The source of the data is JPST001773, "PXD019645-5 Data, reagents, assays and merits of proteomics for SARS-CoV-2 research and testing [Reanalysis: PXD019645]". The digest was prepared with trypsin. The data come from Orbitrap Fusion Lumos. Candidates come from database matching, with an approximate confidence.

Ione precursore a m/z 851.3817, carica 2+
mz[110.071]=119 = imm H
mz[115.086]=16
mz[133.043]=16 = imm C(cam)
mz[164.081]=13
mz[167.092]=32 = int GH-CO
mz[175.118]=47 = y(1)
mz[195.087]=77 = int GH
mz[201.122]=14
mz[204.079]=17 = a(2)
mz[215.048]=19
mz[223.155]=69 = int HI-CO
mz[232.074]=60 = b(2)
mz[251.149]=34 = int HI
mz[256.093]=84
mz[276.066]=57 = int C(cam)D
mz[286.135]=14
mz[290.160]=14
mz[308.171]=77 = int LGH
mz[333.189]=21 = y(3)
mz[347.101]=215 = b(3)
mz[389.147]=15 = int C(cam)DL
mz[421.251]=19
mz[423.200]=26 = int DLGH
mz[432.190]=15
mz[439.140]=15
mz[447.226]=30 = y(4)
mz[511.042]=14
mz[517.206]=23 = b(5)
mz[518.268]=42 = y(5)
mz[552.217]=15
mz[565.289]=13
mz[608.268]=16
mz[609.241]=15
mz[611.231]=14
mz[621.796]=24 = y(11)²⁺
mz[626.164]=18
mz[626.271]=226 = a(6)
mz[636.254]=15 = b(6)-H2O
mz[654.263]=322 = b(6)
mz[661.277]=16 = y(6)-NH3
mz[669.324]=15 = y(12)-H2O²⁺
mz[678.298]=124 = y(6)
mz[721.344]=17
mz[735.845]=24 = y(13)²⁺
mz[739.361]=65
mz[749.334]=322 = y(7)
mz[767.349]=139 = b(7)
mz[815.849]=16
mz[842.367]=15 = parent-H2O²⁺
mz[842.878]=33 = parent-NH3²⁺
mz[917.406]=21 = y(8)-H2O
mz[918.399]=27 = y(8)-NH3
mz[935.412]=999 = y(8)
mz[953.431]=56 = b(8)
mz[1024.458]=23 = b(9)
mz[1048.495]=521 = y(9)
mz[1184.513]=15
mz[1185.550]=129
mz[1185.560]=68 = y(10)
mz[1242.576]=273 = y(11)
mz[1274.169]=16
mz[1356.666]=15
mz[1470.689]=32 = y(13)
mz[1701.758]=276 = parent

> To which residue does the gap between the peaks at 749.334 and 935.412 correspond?
The gap equals 186.078 and corresponds to tryptophan (W), which has a residue mass of 186.079.

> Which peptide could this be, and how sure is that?
AC(cam)DLGHIWAC(cam)ANASR, probability 99%

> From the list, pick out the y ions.
y1, y3, y4, y5, y6, y7, y8, y9, y10, y11 and y13.